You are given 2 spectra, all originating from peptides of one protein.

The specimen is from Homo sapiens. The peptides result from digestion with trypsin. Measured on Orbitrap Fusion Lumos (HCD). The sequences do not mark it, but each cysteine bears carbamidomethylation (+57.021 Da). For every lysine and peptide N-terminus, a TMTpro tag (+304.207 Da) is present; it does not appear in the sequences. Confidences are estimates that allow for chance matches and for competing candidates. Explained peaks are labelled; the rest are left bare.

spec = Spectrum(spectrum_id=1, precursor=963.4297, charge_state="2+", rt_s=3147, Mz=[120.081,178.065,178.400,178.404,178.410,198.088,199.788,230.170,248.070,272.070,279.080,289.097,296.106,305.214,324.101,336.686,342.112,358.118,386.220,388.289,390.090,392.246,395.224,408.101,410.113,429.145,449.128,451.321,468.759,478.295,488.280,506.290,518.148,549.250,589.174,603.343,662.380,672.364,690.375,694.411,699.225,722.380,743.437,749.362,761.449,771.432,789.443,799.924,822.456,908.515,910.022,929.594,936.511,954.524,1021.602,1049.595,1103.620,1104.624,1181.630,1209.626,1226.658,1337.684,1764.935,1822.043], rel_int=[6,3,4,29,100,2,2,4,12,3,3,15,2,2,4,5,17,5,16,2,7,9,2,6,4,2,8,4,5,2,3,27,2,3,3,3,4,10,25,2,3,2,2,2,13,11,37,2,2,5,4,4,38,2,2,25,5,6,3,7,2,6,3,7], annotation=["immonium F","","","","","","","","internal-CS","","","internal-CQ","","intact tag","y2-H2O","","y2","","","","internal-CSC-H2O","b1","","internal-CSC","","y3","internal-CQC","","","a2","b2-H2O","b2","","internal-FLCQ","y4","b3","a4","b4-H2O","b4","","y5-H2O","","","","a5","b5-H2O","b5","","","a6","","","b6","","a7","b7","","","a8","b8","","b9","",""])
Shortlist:
* SNPSVFLCQCSCY - 0.99

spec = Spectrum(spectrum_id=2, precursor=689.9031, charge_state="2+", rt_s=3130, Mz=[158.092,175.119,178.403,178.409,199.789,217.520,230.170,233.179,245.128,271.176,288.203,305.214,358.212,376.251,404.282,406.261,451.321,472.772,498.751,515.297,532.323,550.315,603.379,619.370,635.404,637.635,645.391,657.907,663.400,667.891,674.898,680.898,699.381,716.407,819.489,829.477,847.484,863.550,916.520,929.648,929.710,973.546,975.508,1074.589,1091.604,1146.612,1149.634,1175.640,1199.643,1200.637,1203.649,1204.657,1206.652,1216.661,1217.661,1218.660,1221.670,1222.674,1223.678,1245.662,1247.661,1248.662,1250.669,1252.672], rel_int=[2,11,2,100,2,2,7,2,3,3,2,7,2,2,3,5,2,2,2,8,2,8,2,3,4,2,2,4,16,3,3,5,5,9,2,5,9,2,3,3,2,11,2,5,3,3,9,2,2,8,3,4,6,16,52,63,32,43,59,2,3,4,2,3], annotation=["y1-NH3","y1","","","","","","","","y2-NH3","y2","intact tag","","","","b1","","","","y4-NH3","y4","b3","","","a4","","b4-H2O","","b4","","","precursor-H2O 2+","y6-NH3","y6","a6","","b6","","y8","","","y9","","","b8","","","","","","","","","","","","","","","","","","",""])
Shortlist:
* TGSLPSPFLR - 0.99

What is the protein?
Proteasome assembly chaperone 1 (PSMG1, O95456).

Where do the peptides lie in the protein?
SNPSVFLCQCSCY (128-140), TGSLPSPFLR (181-190).

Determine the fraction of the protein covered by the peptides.
8% of the protein: 23 of 288 residues.